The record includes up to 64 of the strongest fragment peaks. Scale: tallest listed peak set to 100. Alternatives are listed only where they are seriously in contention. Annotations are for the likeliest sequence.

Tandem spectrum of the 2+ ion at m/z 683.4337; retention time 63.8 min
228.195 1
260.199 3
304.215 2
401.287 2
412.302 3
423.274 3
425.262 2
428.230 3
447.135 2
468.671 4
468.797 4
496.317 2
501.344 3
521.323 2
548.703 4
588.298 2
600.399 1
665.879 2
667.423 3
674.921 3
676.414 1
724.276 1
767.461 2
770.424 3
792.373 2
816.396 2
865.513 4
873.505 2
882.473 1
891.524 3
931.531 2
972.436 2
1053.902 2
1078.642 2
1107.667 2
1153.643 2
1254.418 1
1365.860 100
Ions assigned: 260.199 = y2; 501.344 = y5; 600.399 = y6; 865.513 = b9; 423.274 = b4-NH3; 674.921 = prec-NH3^2; 1365.860 = prec
Possible identities:
1. RVALSPAAVAGLLK 60%
2. none of these 40%

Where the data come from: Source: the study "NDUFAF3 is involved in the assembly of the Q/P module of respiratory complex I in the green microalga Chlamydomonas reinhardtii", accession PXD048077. The specimen is from Chlamydomonas reinhardtii. Conditions of this sample: material: purified mitochondria; extract: immunoprecipitation eluate. Cleaved with trypsin. For these measurements the instrument was Q Exactive.